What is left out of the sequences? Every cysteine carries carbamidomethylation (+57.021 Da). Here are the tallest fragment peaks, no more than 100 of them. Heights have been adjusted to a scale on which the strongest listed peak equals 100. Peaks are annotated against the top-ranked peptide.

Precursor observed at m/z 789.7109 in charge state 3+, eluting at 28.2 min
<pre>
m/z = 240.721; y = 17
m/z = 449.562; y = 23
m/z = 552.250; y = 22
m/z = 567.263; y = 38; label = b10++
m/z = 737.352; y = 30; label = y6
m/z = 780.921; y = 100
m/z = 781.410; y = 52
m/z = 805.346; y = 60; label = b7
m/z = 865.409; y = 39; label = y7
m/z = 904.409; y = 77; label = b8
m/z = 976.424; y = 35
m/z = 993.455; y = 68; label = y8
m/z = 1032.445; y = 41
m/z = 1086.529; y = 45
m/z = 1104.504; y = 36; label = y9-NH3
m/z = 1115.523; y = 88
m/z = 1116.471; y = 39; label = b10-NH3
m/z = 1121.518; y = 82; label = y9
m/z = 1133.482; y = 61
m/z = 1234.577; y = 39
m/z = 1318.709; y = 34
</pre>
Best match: KLM[Oxidation]DEGDVQTLQQQENM[Oxidation]SIK [probable, 90%]
PTMs: oxidation on M3 and oxidation on M17
Chemical formula: C96H163N27O38S2
Explained intensity: 46%
Bond coverage: 7 of 19
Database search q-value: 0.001
Organism: Drosophila melanogaster
Measured neutral mass: 2366.111 Da

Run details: The sample was sourced from Drosophila melanogaster. Conditions of this sample: strain: S2 cells; material: nuclear extract; extract: immunoprecipitation eluate. Enzyme: trypsin. Run on Orbitrap Fusion Lumos.